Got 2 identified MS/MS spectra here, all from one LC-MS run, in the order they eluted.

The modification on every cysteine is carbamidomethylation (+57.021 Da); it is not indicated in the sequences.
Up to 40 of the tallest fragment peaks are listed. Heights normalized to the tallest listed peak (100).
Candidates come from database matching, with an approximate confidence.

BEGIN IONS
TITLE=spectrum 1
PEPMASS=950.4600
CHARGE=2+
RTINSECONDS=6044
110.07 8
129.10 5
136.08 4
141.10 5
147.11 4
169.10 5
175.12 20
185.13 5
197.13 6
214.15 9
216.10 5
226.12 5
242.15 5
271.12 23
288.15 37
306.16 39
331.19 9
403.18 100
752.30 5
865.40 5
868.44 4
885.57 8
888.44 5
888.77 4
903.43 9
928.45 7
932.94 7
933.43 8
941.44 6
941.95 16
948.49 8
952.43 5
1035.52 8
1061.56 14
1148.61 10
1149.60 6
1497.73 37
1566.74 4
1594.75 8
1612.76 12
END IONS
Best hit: MRN(deam)GYELSPTAAANFTR - probable
Calculated monoisotopic mass: 1898.8945 Da; Backbone bonds with an ion: 6 of 16; Order not fixed by the main ion series: M1-R2, G4-E6, P9-T16
Fragment annotation: Imm-Y at 136.08 | y(1) at 175.12 | b(2)-17 at 271.12 | b(2) at 288.15 | b(3) at 403.18 | b(6) at 752.30 | prec-18(2+) at 941.44 | prec-17(2+) at 941.95 | y(9) at 948.49 | b(8) at 952.43 | y(10) at 1035.52 | y(11) at 1148.61 | y(14) at 1497.73 | y(15)-18 at 1594.75 | y(15) at 1612.76

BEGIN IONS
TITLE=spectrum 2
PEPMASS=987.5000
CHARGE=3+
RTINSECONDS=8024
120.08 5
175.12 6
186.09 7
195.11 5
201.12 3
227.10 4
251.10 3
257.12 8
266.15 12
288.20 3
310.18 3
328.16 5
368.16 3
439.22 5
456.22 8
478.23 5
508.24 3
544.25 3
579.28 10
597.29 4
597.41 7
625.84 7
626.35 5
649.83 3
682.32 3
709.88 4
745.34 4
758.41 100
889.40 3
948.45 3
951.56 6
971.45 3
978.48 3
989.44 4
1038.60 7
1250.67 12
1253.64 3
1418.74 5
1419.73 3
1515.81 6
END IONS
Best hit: GQAAQPEPSTGFTATPPAPDSPQEPLVLR selected as M+1 - probable
Calculated monoisotopic mass: 2958.4723 Da; Backbone bonds with an ion: 13 of 28; Order not fixed by the main ion series: G1-Q2, P6-E7, P8-T15, P17-A18, P19-D20, P22-E24, P25-V27
Fragment annotation: Imm-F at 120.08 | y(1) at 175.12 | b(2) at 186.09 | PP internal at 195.11 | PE internal at 227.10 | b(3) at 257.12 | PPA internal at 266.15 | y(2) at 288.20 | b(4) at 328.16 | b(5) at 456.22 | PPAPD internal at 478.23 | y(5) at 597.41 | y(11)(2+) at 625.84 | b(7) at 682.32 | y(13)(2+) at 709.88 | y(14)(2+) at 758.41 | y(8) at 951.56 | y(9) at 1038.60 | y(11) at 1250.67 | y(14) at 1515.81

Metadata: Source species: Homo sapiens. Conditions of this sample: material: prostate tissue, FFPE radical prostatectomy; method: Super-SILAC spike-in standard, Q Exactive; extract: whole cell protein extract, FASP digest, SAX fractionation. The protease here was trypsin. Fragmentation method: HCD.